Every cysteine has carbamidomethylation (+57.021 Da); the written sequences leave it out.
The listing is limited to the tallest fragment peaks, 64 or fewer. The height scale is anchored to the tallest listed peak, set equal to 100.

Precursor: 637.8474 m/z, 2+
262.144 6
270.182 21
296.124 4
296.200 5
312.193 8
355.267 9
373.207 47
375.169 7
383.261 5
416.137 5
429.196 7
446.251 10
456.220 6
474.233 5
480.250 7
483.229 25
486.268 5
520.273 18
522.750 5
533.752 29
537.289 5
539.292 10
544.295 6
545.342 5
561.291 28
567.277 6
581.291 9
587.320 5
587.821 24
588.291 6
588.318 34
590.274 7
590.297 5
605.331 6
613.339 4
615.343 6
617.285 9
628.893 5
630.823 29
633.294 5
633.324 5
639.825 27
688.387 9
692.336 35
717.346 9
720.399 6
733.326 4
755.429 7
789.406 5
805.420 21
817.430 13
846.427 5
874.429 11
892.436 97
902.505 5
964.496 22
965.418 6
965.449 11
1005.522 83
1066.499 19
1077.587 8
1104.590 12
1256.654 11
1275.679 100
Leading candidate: GLVLN(+0.98)GSLFPEK, probability 90%
PTMs: deamidation on N5
Calculated mass: 1273.6918 Da
Mass error: -9.1 ppm
Cleavages seen: 6 of 11
Source protein: Glycoside hydrolase family 2 sugar binding (Amuc_0539, B2UP07)
Location: 353-364
Precursor neutral mass: 1273.680 Da
Order not fixed by the main ion series: G1-L2, N5-G6, S7-L8, P10-K12
Peak assignments:
270.182: b3
355.267: a4
373.207: y3
383.261: b4
520.273: y4
544.295: y10-NH3++
615.343: y5-H2O
720.399: y6
755.429: b8
874.429: y8-H2O
892.436: y8
902.505: b9
1005.522: y9
1104.590: y10

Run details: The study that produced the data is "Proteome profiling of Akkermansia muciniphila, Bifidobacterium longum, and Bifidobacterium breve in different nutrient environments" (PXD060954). Sample origin: Akkermansia muciniphila ATCC BAA-835. The sample: strain: ATCC BAA-835; treatment: monoculture; medium: BHI base medium; material: cell pellet; time: 24 h. Proteolysis was carried out with trypsin. Acquired on timsTOF Pro.